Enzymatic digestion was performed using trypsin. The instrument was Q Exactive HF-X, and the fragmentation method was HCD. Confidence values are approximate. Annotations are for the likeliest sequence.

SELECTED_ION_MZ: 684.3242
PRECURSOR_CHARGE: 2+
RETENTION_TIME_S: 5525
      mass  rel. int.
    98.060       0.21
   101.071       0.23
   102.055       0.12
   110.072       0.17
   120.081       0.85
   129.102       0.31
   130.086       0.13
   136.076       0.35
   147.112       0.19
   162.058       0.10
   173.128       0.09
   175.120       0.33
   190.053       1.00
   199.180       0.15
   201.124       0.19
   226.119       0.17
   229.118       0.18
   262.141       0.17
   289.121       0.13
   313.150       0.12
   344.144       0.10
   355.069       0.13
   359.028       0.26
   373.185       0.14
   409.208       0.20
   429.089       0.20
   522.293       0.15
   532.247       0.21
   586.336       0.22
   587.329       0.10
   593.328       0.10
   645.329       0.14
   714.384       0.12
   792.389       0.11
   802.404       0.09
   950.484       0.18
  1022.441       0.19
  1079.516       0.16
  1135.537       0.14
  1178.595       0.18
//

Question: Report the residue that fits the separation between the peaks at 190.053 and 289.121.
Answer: Here the gap is 99.068, a match for valine (V) with its residue mass of 99.068.

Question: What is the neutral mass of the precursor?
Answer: 1366.634 Da = 2 × (m/z − 1.00728).

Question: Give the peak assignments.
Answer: 190.053 (b1) | 120.081 (imm F) | 129.102 (y1-H2O) | 409.208 (y3) | 201.124 (internal-VE-CO) | 147.112 (y1) | 950.484 (y8) | 1178.595 (y10) | 229.118 (internal-VE) | 262.141 (y2) | 1079.516 (y9) | 522.293 (y4) | 289.121 (b2) | 130.086 (y1-NH3) | 102.055 (imm E) | 593.328 (y5) | 162.058 (a1) | 344.144 (internal-VED)

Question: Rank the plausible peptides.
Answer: (+42.01)-M(+15.99)VEDELALFDK (0.99)
Probable co-eluting peptide: TTQVPQFILDDFIQNDR/3 at m/z 684.01, with 175.120 (y1) | 532.247 (y4) | 645.329 (y5) | 802.404 (b7) | 1135.537 (y9)